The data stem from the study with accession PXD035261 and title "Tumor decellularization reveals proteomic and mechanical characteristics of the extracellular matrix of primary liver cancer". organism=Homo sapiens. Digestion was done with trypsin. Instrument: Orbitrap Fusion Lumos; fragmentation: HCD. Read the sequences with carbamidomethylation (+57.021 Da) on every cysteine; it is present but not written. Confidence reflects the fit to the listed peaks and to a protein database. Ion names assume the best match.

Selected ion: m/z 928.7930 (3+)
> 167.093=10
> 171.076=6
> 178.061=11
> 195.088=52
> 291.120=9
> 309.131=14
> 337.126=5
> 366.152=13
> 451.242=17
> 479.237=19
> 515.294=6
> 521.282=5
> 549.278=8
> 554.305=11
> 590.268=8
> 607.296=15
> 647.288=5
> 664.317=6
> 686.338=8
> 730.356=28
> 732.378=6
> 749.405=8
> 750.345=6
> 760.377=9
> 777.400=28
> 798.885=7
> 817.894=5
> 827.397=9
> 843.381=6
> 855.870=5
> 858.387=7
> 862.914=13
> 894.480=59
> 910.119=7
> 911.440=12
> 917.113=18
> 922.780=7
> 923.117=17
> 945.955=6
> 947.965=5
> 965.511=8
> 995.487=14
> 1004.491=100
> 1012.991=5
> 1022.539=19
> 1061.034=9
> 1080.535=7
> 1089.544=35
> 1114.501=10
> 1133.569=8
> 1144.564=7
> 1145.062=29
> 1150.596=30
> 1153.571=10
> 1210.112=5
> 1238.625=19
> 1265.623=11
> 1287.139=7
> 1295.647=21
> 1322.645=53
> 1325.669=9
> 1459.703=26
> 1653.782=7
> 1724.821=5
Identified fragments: 554.305 -> y_6 | 894.480 -> y_10 | 965.511 -> y_11 +A | 1022.539 -> y_12 +G | 1150.596 -> y_13 +Q | 1265.623 -> y_14 +D | 1322.645 -> y_15 +G | 1459.703 -> y_16 +H | 730.356 -> y_16++ | 798.885 -> y_17++ +H | 1653.782 -> y_18 +G | 827.397 -> y_18++ | 1724.821 -> y_19 +A | 862.914 -> y_19++ | 947.965 -> y_21++ +GI | 1004.491 -> y_22++ +P[Oxidation] | 1061.034 -> y_23++ +L | 1089.544 -> y_24++ +G | 1153.571 -> y_25++ +Q | 1210.112 -> y_26++ +L | 1238.625 -> y_27++ +G | 1295.647 -> y_28++ +N | 195.088 -> b_2 +GH | 309.131 -> b_3 +N | 366.152 -> b_4 +G | 479.237 -> b_5 +L | 607.296 -> b_6 +Q | 664.317 -> b_7 +G | 777.400 -> b_8 +L | 1325.669 -> b_14 | 760.377 -> b_16++ +HG | 817.894 -> b_17++ +D | 945.955 -> b_20++ +QGA | 1133.569 -> y_13-NH3 | 995.487 -> y_22-H2O++ | 1080.535 -> y_24-H2O++ | 1145.062 -> y_25-NH3++ | 1287.139 -> y_28-NH3++ | 291.120 -> b_3-H2O | 590.268 -> b_6-NH3 | 647.288 -> b_7-NH3 | 167.093 -> a_2 | 451.242 -> a_5 | 749.405 -> a_8 | 923.117 -> parent-NH3+++ | 171.076 -> int(P[Oxidation]G) | 549.278 -> int(P[Oxidation]GIAGH)
Proposed peptide: GHNGLQGLP[Oxidation]GIAGHHGDQGAPGSVGPAGPR
Probability: 90%
PTMs: oxidation on P9; Formula: C117H182N42O38; Monoisotopic mass: 2783.3600 Da; Precursor mass error: -1.0 ppm; Share of listed intensity explained: 86%; Bond coverage: 19 of 29; Protein: Collagen alpha-2(I) chain (COL1A2, P08123); Protein positions: 1024-1053; Species: Homo sapiens; Order taken from the database: G1-H2, G10-I11, P21-V24, G25-R30